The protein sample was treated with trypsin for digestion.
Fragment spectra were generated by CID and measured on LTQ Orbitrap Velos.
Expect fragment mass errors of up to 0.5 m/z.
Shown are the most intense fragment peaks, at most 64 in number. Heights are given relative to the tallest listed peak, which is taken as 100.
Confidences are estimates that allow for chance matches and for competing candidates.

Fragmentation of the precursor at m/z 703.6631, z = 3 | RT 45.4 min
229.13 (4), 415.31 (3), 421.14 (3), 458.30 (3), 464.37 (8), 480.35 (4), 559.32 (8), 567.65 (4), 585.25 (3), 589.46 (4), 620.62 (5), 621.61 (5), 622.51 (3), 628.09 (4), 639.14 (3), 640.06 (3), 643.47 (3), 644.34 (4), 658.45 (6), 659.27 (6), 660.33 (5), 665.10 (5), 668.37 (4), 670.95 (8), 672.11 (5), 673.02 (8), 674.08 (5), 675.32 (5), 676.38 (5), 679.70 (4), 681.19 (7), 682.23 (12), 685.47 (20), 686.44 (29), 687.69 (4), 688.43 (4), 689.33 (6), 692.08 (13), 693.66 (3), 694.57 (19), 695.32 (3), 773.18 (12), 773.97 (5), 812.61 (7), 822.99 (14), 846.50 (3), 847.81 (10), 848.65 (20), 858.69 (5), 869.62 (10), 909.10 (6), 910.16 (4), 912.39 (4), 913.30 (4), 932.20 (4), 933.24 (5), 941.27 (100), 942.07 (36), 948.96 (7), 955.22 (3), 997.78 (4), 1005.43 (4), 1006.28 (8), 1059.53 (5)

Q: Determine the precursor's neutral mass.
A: Result 2107.967 Da; calc: (m/z − 1.00728) × 3.

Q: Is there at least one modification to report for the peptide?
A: Yes, the peptide carries oxidation on M6.

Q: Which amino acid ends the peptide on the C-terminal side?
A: R (arginine).

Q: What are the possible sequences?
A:
1. VEGEAM[+15.9949]DLNHGAYFTSPVR 0.99

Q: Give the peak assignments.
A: 458.30 is y4, 559.32 is y5, 869.62 is y7, 812.61 is y14++, 847.81 is y15++, 912.39 is y16++, 941.27 is y17++, 1005.43 is y18++, 670.95 is y18+++, 229.13 is b2, 415.31 is b4, 585.25 is b11++

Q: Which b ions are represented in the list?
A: b2, b4 and b11.

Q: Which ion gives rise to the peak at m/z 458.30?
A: The peak at m/z 458.30 comes from y4, that is, the last 4 residues (SPVR), charge 1+.

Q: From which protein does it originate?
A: L-lactate dehydrogenase (JK351_05490, A0A8T5CVU0), residues 46 to 64 (shared; other genes: 1).

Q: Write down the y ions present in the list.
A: y4, y5, y7, y14, y15, y16, y17 and y18.